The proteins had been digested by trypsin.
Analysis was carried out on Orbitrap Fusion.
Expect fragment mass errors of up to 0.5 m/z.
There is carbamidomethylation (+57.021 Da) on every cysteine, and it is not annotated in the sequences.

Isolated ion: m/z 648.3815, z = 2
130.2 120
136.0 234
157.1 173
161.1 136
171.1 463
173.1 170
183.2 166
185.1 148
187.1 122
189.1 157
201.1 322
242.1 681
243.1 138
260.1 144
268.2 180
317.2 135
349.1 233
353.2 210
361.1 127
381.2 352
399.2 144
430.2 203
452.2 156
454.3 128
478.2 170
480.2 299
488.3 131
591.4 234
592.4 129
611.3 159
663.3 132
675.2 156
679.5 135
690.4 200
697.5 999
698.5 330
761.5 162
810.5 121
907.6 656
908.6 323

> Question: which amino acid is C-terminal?
It is lysine (K).

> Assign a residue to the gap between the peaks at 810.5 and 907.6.
The separation is 97.1, consistent with proline (P) at residue mass 97.1.

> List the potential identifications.
1. STAEPIPAVLVAK (confidence 99%)

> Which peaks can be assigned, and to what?
317.2  y3
430.2  y4
697.5  y7
349.1  y7++
810.5  y8
907.6  y9
454.3  y9++
189.1  b2
260.1  b3
130.2  y1-NH3
201.1  y2-NH3
171.1  b2-H2O
242.1  b3-H2O
161.1  a2
361.1  a4
698.5  y7 M+1
908.6  y9 M+1

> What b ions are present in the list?
b2 and b3.

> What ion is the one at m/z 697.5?
It is y7 at m/z 697.5: the last 7 residues (PAVLVAK), charge 1+.